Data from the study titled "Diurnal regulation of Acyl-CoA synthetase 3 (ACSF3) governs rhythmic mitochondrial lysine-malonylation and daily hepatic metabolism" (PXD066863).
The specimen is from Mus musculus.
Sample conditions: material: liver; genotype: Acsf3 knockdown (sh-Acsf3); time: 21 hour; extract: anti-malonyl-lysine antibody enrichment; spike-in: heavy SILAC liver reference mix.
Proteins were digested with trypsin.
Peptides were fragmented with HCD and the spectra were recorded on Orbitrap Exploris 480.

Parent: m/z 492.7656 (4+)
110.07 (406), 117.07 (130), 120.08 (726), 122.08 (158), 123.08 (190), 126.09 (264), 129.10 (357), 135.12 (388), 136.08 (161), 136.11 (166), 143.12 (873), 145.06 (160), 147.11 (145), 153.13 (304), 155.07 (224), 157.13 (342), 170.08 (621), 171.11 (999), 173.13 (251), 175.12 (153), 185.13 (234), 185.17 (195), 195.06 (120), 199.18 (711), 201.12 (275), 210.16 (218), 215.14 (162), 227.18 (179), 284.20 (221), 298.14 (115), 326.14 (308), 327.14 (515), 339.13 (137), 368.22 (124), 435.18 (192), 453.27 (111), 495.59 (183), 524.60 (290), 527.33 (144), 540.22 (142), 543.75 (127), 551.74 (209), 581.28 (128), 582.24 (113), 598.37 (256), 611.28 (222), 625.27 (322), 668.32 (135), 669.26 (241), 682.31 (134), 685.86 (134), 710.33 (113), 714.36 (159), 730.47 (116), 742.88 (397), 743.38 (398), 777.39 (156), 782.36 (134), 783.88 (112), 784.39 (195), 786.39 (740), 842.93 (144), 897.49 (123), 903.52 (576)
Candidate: VALLSGGGSGHEPAHAGFIGK(+6) (confidence 99%)
Mods: a heavy SILAC label on K21
Formula: C81[13C]6H136N26O26
Intensity explained: 60%
Protein match: Triokinase/FMN cyclase (Tkfc, Q8VC30)
Location: 49-69
Protein's organism: Mus musculus
Peaks accounted for: 153.13 y1+ +K(+6) | 210.16 y2+ +G | 527.33 y5+ +GFI | 368.22 y7++ +HA | 903.52 y9+ +PA | 685.86 y14++ | 714.36 y15++ +G | 742.88 y16++ +G | 495.59 y16+++ | 786.39 y17++ +S | 524.60 y17+++ | 842.93 y18++ +L | 171.11 b2+ +VA | 284.20 b3+ +L | 135.12 y1-H2O+ | 136.11 y1-NH3+ | 777.39 y17-H2O++ | 143.12 a2+ | 117.07 internal SG-CO | 145.06 internal SG | 157.13 internal AL-CO | 173.13 internal LS-CO | 185.13 internal AL | 199.18 internal LL-CO | 201.12 internal LS | 227.18 internal LL | 298.14 internal EPA | 581.28 internal PAHAGF | 110.07 imm H | 120.08 imm F | 743.38 y16++ iso1